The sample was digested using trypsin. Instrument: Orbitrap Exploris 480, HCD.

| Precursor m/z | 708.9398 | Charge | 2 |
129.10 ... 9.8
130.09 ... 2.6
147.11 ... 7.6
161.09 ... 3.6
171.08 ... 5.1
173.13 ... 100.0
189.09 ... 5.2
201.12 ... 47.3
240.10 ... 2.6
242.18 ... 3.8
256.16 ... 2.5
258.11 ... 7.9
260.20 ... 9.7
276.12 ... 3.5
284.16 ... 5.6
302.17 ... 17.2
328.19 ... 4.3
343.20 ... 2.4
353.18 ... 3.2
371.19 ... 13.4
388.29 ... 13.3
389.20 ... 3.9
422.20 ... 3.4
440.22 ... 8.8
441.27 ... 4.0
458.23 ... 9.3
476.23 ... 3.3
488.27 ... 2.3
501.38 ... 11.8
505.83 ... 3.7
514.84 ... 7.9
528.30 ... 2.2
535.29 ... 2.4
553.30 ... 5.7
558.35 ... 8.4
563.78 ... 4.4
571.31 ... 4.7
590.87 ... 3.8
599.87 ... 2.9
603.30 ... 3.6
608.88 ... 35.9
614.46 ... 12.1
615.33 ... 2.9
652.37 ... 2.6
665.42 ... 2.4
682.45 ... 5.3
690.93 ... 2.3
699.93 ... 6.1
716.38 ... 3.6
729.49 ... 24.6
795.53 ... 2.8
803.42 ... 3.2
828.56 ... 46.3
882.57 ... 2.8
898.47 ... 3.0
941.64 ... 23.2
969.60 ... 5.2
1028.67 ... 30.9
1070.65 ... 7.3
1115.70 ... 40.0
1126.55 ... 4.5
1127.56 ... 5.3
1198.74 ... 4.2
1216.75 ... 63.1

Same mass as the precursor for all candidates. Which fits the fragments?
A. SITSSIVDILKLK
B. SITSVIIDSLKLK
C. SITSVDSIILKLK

SITSSIVDILKLK, option A. b and y ions with a match: 20 for A, 15 for B and 18 for C.

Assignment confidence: secure
Peak annotations: 147.11 [y1], 260.20 [y2], 388.29 [y3], 501.38 [y4], 614.46 [y5], 729.49 [y6], 828.56 [y7], 941.64 [y8], 1028.67 [y9], 514.84 [y9(2+)], 1115.70 [y10], 558.35 [y10(2+)], 1216.75 [y11], 608.88 [y11(2+)], 665.42 [y12(2+)], 201.12 [b2], 302.17 [b3], 389.20 [b4], 476.23 [b5], 803.42 [b8], 129.10 [y1-18], 130.09 [y1-17], 242.18 [y2-18], 505.83 [y9-18(2+)], 1198.74 [y11-18], 599.87 [y11-18(2+)], 284.16 [b3-18], 371.19 [b4-18], 571.31 [b6-18], 173.13 [a2], 699.93 [prec-18(2+)], 161.09 [internal-TS-28], 171.08 [internal-TS-18], 189.09 [internal-TS], 258.11 [internal-TSS-18], 276.12 [internal-TSS], 328.19 [internal-IVD]